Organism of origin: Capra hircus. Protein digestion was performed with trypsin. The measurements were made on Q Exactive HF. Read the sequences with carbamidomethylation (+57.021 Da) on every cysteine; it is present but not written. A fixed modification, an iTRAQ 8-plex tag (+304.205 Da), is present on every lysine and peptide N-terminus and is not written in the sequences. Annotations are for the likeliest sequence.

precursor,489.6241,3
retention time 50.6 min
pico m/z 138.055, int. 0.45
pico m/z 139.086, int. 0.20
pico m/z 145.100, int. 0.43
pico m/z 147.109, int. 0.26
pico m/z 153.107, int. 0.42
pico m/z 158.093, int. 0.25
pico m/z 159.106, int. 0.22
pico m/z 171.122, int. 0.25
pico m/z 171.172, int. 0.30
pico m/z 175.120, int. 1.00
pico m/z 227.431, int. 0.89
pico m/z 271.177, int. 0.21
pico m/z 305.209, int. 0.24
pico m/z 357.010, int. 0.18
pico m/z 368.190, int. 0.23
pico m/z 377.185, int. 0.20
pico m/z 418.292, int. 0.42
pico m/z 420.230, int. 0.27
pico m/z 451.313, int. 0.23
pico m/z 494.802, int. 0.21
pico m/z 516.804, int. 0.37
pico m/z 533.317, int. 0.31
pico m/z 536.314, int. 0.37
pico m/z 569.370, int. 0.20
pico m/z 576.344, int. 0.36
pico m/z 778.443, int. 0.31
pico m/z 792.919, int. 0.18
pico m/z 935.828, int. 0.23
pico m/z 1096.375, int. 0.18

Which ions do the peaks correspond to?
m/z 175.120: y1 +R
m/z 536.314: y4 +TFL
m/z 778.443: y6 +LE
m/z 418.292: b1 +L
m/z 533.317: b2 +D
m/z 516.804: b6²⁺
m/z 158.093: y1-NH3
m/z 271.177: y2-NH3
m/z 305.209: cleaved tag

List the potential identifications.
1. LDRLETFLR [99%]

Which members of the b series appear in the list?
b1, b2 and b6.

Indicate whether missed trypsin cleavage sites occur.
The chain stayed uncut after R3, which makes 1.